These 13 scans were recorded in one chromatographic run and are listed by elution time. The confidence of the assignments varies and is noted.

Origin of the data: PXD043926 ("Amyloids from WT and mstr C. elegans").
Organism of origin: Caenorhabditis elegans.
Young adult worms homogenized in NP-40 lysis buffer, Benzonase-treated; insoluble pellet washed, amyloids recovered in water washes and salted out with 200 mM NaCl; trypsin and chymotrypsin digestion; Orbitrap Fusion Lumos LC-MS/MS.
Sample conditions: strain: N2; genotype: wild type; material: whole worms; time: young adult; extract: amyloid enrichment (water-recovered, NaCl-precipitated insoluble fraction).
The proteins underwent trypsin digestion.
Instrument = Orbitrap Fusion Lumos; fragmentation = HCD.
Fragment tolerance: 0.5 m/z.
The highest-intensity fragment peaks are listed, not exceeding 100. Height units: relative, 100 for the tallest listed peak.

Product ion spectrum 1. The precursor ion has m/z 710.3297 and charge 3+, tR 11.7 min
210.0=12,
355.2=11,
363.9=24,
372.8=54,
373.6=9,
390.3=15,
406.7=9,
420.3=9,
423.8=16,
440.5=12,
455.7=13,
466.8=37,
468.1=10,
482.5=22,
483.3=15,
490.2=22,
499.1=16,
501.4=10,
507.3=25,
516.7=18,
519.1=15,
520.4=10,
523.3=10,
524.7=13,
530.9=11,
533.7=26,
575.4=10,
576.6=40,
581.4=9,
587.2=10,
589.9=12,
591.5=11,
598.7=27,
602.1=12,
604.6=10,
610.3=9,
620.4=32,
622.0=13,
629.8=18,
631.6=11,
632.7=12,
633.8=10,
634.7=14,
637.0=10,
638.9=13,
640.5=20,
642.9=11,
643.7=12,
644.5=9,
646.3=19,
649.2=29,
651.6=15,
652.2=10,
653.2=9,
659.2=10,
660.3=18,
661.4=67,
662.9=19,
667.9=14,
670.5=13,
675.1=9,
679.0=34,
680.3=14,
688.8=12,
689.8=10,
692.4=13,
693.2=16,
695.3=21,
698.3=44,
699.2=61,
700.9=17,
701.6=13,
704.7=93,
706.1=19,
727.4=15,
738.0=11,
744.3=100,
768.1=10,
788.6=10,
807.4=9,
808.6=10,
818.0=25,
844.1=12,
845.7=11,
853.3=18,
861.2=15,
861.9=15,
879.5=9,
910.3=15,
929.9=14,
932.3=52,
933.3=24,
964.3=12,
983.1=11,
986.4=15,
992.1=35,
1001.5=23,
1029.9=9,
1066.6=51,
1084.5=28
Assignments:
* 744.3 = y6+
* 372.8 = y6++
* 932.3 = y8+
* 466.8 = y8++
* 610.3 = y11++
* 638.9 = y12++
* 818.0 = y15++
* 929.9 = y17++
* 620.4 = y17+++
* 853.3 = b9+
* 910.3 = b10+
* 455.7 = b10++
* 1084.5 = b12+
* 642.9 = b14++
* 693.2 = b15++
* 992.1 = b20++
* 933.3 = y8+ iso1
Best match: AAGAHSNEN(deam)GSSISTPEKKDQ [very likely]

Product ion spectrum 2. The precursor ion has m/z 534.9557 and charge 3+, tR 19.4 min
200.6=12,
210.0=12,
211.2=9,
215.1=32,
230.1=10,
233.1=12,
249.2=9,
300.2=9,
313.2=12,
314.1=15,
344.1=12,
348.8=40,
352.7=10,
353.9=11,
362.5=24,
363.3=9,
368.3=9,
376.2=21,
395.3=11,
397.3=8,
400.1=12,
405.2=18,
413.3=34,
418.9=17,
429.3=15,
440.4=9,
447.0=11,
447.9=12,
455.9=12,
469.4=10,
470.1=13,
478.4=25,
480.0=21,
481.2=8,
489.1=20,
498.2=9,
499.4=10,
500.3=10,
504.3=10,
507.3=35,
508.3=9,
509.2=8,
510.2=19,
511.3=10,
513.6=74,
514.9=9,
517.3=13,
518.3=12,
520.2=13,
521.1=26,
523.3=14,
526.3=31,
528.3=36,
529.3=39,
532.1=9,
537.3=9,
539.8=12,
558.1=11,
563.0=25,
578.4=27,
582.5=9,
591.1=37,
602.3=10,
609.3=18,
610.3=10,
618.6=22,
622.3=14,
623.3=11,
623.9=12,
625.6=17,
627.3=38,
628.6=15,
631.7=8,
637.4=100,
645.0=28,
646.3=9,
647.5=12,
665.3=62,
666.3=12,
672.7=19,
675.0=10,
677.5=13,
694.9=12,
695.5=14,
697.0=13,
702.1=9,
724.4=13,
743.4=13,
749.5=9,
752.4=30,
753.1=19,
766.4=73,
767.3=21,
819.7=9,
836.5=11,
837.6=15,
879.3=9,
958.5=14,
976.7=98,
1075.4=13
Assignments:
* 376.2 = y3+
* 507.3 = y4+
* 578.4 = y5+
* 665.3 = y6+
* 766.4 = y7+
* 440.4 = y8++
* 976.7 = y9+
* 602.3 = y11++
* 694.9 = y13++
* 752.4 = y14++
* 215.1 = b2+
* 400.1 = b4+
* 528.3 = b5+
* 627.3 = b6+
* 724.4 = b7+
* 837.6 = b8+
* 513.6 = b10++
* 510.2 = b5-H2O+
* 529.3 = parent-H2O+++
* 508.3 = y4+ iso1
* 767.3 = y7+ iso1
Best match: VN(deam)GQKVPLTSAMTQK [near certain]

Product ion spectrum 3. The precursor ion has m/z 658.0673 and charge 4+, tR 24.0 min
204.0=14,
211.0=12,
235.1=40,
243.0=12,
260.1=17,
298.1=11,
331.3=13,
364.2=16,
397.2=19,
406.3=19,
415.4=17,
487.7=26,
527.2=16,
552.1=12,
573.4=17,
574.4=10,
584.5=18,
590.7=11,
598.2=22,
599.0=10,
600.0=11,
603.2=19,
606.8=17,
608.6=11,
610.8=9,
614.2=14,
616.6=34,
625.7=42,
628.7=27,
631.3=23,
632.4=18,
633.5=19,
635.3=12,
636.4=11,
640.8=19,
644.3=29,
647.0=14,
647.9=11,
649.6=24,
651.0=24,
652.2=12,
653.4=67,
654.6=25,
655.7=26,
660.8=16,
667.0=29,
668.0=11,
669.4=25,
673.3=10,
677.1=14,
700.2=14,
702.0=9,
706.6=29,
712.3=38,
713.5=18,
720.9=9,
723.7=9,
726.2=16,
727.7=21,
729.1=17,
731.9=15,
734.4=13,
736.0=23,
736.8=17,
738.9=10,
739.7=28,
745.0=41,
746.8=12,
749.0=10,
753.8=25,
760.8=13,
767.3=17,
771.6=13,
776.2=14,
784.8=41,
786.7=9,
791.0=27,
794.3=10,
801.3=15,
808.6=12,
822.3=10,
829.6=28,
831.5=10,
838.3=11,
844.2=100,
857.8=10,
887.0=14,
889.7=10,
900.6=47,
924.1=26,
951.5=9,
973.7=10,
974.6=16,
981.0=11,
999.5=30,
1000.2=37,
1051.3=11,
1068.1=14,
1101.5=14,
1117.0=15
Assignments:
* 204.0 = y2+
* 364.2 = y3+
* 527.2 = y4+
* 598.2 = y5+
* 669.4 = y6+
* 736.0 = y13++
* 844.2 = y15++
* 900.6 = y16++
* 999.5 = y18++
* 1068.1 = y19++
* 712.3 = y19+++
* 745.0 = y20+++
* 260.1 = b2+
* 397.2 = b3+
* 631.3 = b5+
* 415.4 = b7++
* 831.5 = b14++
* 924.1 = b16++
* 616.6 = b16+++
* 653.4 = parent-H2O++++
Best match: VC(cam)HPHPTLSEAFREANLAAYC(cam)GK as its M+1 isotope [near certain]

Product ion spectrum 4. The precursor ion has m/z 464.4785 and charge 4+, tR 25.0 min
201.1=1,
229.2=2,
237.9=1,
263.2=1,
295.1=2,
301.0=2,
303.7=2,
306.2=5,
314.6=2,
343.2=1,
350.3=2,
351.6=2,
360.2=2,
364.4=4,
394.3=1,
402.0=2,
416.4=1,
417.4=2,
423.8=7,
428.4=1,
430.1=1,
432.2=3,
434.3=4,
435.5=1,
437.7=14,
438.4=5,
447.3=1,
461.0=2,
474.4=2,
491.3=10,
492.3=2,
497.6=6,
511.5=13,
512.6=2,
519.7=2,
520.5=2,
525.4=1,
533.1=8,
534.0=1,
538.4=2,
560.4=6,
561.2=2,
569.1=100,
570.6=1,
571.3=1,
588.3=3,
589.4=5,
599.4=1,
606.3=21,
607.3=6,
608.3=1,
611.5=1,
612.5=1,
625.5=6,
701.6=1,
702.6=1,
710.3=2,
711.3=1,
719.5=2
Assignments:
* 306.2 = y2+
* 434.3 = y3+
* 491.3 = y4+
* 606.3 = y5+
* 364.4 = b6++
* 437.7 = b7++
* 511.5 = b8++
* 569.1 = b9++
* 625.5 = b10++
* 588.3 = y5-H2O+
* 589.4 = y5-NH3+
* 435.5 = y3+ iso1
* 492.3 = y4+ iso1
* 607.3 = y5+ iso1
Best match: RGEREVFFDLN(deam)GQMR [very likely]

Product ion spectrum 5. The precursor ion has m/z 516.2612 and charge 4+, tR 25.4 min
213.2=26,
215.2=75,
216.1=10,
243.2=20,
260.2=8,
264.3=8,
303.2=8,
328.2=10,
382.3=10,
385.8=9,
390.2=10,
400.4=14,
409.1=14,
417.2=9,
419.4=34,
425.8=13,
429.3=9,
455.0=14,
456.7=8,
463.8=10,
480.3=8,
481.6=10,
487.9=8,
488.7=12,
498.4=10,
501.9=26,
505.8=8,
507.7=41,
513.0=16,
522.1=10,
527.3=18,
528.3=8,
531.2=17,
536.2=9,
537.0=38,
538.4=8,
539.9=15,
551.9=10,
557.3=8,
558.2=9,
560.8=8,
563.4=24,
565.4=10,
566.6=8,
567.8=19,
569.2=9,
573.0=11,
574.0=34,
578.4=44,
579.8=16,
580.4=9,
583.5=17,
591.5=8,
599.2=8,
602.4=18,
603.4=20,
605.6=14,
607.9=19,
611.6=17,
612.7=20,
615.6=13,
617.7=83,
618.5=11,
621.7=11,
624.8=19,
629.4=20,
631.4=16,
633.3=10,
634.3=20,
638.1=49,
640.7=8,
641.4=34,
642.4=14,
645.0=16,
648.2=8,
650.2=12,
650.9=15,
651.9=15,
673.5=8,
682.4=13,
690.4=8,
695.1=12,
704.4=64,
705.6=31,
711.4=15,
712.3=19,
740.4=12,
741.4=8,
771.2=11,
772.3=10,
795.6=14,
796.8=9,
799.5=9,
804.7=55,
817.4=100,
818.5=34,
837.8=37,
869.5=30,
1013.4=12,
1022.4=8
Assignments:
* 390.2 = y3+
* 527.3 = y4+
* 740.4 = y6+
* 419.4 = y7++
* 638.1 = y11++
* 804.7 = y13++
* 537.0 = y13+++
* 617.7 = y15+++
* 213.2 = b2+
* 641.4 = y5+ or b5+
* 711.4 = y12++ or b12++
* 528.3 = y4+ iso1
Best match: LVIEWFHN(deam)GQPVNHTNR [toss-up]; else LVIEWFHNGQPVN(deam)HTNR [long shot]
Same sequence; the site is what is uncertain.

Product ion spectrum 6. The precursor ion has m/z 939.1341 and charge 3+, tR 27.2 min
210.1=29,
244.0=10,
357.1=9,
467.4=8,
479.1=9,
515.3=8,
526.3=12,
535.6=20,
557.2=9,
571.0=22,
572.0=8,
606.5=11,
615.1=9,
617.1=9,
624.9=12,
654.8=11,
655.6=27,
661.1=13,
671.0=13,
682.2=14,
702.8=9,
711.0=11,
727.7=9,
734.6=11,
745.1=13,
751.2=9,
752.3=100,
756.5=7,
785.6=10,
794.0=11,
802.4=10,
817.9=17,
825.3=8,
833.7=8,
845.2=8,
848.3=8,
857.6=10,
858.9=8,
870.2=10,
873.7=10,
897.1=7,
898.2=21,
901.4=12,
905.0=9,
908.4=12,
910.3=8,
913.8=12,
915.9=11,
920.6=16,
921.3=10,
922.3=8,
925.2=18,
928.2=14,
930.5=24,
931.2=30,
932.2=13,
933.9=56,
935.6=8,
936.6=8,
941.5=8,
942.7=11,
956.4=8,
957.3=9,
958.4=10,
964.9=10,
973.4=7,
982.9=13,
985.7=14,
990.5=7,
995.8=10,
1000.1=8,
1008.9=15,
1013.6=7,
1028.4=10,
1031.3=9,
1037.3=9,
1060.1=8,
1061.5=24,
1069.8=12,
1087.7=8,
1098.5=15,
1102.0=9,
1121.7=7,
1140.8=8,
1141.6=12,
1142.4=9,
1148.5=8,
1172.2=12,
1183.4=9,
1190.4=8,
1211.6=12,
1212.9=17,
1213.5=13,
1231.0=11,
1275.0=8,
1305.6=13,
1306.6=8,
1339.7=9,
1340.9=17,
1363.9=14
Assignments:
* 990.5 = y9+
* 873.7 = y16++
* 1087.7 = y20++
* 526.3 = b5+
* 956.4 = b9+
* 1140.8 = b11+
* 571.0 = b11++
* 1211.6 = b12+
* 606.5 = b12++
* 1339.7 = b13+
* 973.4 = y9-NH3+
* 535.6 = y14+++ or b10++
* 802.4 = y7+ or y14++
Best match: AQAVRDAEDLAAQLDQETSGKLNNEK as its M+1 isotope [very likely]; else AQAVRDAEDLAAQLDQ(deam)ETSGKLNNEK [long shot]
The 1 Da shift has two readings: isotope or deamidation.

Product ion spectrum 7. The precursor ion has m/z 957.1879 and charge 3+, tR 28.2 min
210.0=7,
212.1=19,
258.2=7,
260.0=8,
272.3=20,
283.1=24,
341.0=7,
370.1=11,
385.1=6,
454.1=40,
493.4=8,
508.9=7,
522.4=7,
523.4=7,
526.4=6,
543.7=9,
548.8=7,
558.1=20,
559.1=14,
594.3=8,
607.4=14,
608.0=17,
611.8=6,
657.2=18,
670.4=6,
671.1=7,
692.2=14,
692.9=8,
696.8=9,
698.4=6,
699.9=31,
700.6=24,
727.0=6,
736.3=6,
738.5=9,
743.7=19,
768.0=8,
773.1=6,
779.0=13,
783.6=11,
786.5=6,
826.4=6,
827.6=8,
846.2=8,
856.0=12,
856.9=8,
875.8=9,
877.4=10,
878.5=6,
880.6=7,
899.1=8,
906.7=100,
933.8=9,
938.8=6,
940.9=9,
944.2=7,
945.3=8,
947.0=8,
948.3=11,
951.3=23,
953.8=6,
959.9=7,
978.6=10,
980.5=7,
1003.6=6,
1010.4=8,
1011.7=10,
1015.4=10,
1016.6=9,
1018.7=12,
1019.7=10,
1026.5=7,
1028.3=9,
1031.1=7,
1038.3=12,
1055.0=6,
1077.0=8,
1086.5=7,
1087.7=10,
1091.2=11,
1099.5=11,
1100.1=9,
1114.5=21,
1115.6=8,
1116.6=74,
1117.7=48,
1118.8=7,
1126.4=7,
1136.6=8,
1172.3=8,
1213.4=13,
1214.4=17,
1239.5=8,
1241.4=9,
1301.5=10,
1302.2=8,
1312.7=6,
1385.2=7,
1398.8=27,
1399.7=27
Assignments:
* 272.3 = y2+
* 522.4 = y4+
* 738.5 = y6+
* 906.7 = y8+
* 454.1 = y8++
* 1116.6 = y10+
* 594.3 = y11++
* 1398.8 = y13+
* 699.9 = y13++
* 743.7 = y14++
* 779.0 = y15++
* 1091.2 = y22++
* 1015.4 = b10+
* 1114.5 = b11+
* 558.1 = b11++
* 607.4 = b12++
* 1312.7 = b13+
* 657.2 = b13++
* 899.1 = b27+++
* 670.4 = b6-H2O+
* 951.3 = parent-H2O+++
* 1115.6 = b11+ iso1
* 1117.7 = y10+ iso1
* 1399.7 = y13+ iso1
Best match: WTAETVKGAAVVVASPNAPIPATDLHPR as its M+1 isotope [near certain]

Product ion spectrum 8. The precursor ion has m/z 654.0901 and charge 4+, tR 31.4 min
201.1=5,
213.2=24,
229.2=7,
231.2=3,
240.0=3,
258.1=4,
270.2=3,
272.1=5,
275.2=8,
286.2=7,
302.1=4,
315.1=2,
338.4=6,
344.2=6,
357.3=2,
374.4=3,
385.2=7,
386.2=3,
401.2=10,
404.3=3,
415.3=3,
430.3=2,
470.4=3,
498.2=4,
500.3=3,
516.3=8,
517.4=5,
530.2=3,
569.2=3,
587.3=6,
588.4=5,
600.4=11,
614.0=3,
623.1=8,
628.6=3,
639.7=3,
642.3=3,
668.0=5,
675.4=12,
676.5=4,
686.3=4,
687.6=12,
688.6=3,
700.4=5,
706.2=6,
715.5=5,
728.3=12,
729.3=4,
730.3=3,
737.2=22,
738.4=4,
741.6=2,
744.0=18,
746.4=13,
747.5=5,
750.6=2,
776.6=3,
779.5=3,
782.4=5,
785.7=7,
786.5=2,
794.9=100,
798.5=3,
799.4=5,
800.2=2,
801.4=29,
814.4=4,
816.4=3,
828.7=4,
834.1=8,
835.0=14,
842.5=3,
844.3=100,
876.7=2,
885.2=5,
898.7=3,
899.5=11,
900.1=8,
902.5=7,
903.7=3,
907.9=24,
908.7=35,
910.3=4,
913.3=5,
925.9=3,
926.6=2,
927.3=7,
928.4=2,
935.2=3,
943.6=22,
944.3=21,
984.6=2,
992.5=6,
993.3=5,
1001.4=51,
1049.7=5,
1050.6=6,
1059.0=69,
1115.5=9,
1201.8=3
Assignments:
* 275.2 = y2+
* 404.3 = y3+
* 675.4 = y6+
* 746.4 = y7+
* 902.5 = y9+
* 623.1 = y12++
* 687.6 = y13++
* 737.2 = y14++
* 794.9 = y15++
* 844.3 = y16++
* 907.9 = y17++
* 943.6 = y18++
* 1001.4 = y19++
* 1059.0 = y20++
* 1115.5 = y21++
* 744.0 = y21+++
* 801.4 = y23+++
* 213.2 = b2+
* 270.2 = b3+
* 385.2 = b4+
* 498.2 = b5+
* 728.3 = b7+
* 835.0 = y16-H2O++
* 729.3 = b7+ iso1
* 747.5 = y7+ iso1
* 903.7 = y9+ iso1
Best match: LVGDLDDAQVDVERAN(deam)GVASALEKK [very likely]

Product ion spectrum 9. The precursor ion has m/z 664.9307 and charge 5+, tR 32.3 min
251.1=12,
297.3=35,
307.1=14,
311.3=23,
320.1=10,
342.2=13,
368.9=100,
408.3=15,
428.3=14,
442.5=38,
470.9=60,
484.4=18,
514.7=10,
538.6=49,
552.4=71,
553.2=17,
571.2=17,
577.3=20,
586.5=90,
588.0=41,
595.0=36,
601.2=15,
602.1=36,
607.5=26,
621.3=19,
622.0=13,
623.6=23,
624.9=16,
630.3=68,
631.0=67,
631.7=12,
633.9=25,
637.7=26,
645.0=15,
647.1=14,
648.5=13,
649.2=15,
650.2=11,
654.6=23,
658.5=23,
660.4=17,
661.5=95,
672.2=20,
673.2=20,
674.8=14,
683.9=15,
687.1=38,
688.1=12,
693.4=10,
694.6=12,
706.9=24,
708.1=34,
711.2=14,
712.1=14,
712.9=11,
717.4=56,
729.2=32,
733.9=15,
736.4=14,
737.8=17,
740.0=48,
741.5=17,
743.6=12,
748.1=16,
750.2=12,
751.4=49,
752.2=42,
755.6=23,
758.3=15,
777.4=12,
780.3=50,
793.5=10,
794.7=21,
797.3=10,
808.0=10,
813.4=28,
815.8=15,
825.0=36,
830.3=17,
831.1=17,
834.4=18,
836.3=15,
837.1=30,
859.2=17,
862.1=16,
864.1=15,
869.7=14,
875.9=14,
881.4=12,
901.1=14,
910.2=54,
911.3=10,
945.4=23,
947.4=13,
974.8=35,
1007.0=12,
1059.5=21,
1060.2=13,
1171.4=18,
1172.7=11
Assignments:
* 307.1 = y2+
* 408.3 = y3+
* 571.2 = y4+
* 672.2 = y5+
* 729.2 = y6+
* 830.3 = y7+
* 945.4 = y8+
* 1171.4 = y10+
* 586.5 = y10++
* 910.2 = y15++
* 974.8 = y16++
* 1059.5 = y18++
* 740.0 = y19+++
* 484.4 = b4+
* 621.3 = b5+
* 311.3 = b5++
* 736.4 = b6+
* 368.9 = b6++
* 442.5 = b7++
* 470.9 = b8++
* 552.4 = b9++
* 602.1 = b10++
* 630.3 = b11++
* 687.1 = b12++
* 751.4 = b13++
* 825.0 = b14++
* 881.4 = b15++
* 588.0 = b15+++
* 717.4 = b18+++
* 661.5 = parent-H2O^5
Best match: IRTIHDFGYVGLEFLHIHPEDTGTYTC(cam)K as its M+1 isotope [near certain]

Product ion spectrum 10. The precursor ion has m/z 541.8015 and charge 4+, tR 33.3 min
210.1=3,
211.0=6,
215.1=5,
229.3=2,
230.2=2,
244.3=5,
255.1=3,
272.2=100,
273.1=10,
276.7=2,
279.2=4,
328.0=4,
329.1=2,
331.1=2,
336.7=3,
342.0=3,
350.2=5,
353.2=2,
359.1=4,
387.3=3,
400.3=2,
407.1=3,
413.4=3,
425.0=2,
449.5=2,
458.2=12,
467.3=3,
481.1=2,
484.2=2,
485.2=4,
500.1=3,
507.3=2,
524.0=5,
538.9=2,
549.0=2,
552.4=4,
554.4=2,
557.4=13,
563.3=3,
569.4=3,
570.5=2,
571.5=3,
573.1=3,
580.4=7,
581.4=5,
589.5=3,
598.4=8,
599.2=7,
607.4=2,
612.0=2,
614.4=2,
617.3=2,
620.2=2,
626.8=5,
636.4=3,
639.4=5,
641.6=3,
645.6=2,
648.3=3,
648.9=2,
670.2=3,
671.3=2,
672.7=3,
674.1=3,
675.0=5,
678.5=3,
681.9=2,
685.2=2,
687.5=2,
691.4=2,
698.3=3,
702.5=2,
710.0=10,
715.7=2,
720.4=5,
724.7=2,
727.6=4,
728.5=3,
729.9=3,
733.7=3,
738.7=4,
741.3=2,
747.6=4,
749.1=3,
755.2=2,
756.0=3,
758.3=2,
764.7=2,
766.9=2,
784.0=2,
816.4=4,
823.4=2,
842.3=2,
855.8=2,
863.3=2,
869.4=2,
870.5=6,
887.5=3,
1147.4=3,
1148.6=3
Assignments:
* 272.2 = y2+
* 387.3 = y3+
* 458.2 = y4+
* 710.0 = y13++
* 485.2 = b4+
* 598.4 = b5+
* 816.4 = b7+
* 887.5 = b8+
* 353.2 = b3-H2O+
* 467.3 = b4-H2O+
* 580.4 = b5-H2O+
* 557.4 = y10++ or y5+
Best match: ELKNIFAAYDKSLLVADPR as its M+1 isotope [near certain]

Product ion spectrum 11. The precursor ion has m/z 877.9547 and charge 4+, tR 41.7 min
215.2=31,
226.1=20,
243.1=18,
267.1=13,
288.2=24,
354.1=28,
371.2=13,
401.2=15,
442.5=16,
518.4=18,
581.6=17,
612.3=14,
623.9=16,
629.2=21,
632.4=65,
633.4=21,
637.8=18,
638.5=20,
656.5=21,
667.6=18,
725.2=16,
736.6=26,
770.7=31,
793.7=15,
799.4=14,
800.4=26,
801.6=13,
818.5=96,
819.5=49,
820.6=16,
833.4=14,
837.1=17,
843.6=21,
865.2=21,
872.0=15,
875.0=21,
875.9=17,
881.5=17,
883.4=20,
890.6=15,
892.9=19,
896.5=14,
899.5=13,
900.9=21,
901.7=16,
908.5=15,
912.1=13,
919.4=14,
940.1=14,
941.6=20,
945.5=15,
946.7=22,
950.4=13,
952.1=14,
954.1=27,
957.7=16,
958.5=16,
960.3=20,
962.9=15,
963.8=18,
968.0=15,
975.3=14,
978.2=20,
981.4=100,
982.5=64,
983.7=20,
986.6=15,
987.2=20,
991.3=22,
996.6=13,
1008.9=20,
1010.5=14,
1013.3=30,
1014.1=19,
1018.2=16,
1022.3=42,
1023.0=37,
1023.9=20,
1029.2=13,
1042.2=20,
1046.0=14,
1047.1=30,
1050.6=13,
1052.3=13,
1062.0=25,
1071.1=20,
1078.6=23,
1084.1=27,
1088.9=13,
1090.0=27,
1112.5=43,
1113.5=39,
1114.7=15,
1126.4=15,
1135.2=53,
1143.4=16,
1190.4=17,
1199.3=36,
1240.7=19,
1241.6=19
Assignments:
* 288.2 = y2+
* 518.4 = y4+
* 632.4 = y5+
* 818.5 = y6+
* 981.4 = y7+
* 1112.5 = y8+
* 1240.7 = y9+
* 954.1 = y15++
* 1010.5 = y16++
* 243.1 = b2+
* 371.2 = b3+
* 919.4 = b8+
* 986.6 = b17++
* 1022.3 = b18++
* 800.4 = y6-H2O+
* 1013.3 = b18-H2O++
* 215.2 = a2+
* 633.4 = y5+ iso1
* 819.5 = y6+ iso1
* 982.5 = y7+ iso1
Best match: EIQSEQGFKNLITLKLEAPQQMYWNTELR as its M+1 isotope [near certain]

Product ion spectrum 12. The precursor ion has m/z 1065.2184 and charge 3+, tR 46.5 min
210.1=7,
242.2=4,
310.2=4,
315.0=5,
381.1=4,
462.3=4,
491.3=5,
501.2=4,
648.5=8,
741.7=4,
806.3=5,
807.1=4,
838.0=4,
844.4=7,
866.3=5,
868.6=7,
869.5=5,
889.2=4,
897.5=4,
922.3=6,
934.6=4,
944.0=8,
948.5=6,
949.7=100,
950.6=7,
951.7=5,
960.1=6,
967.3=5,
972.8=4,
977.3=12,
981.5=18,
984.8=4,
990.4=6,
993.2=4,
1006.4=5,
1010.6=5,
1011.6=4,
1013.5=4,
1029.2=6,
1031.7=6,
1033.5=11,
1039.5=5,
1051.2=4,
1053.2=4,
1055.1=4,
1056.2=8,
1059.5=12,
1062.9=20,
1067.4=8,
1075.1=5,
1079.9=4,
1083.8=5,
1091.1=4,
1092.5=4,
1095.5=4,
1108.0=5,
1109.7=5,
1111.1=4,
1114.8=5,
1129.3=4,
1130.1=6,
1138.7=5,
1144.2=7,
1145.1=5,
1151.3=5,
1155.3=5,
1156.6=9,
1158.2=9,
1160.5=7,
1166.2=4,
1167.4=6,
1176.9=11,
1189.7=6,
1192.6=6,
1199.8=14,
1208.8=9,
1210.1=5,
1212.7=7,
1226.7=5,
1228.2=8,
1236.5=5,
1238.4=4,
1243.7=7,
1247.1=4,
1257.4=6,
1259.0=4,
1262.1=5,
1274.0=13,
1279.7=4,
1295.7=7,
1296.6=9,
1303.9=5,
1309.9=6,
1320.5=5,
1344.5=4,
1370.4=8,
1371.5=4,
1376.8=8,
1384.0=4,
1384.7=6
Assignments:
* 462.3 = y4+
* 648.5 = y6+
* 949.7 = y18++
* 868.6 = b9+
* 981.5 = b10+
* 1109.7 = b11+
* 1208.8 = b12+
* 1296.6 = y12-NH3+
* 1033.5 = y20-H2O++
Best match: GAIKLNASLIQVSPPDAFGFC(cam)SLGTSVDTAR as its M+1 isotope [likely]

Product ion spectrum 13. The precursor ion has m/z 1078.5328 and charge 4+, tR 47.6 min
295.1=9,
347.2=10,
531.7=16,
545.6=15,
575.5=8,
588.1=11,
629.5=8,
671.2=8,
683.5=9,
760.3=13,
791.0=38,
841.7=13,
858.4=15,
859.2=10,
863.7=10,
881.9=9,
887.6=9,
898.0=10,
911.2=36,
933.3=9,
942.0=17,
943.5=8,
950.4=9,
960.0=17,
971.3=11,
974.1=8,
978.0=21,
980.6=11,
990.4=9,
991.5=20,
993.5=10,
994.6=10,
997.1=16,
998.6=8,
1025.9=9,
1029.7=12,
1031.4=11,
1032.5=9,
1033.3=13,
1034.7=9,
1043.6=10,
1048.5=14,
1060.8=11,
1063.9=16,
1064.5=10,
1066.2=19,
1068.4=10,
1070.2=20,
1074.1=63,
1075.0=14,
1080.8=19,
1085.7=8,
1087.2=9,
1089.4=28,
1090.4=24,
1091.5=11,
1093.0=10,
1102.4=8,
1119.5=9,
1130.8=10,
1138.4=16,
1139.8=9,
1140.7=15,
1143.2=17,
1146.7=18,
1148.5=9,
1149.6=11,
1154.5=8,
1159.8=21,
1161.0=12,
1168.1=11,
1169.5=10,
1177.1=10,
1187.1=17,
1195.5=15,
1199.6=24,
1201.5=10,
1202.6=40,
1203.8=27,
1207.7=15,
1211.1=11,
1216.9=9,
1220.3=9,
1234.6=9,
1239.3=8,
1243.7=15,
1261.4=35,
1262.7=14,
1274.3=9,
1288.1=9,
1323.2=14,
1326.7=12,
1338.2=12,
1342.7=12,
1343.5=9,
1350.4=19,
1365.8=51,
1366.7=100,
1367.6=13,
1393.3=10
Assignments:
* 347.2 = y3+
* 991.5 = y9+
* 1207.7 = y11+
* 1159.8 = y20++
* 911.2 = y24+++
* 760.3 = b6+
* 990.4 = b8+
* 1089.4 = b9+
* 1202.6 = b10+
* 683.5 = b11++
* 791.0 = b13++
* 997.1 = b17++
* 858.4 = b7-NH3+
* 1365.8 = b11+ or y24++
* 1074.1 = parent-H2O++++
* 1090.4 = b9+ iso1
* 1203.8 = b10+ iso1
Best match: NQIRTFDDVLYNTPLTTC(cam)YSLIAKDC(cam)SEEPTFAVLSK as its M+1 isotope [very likely]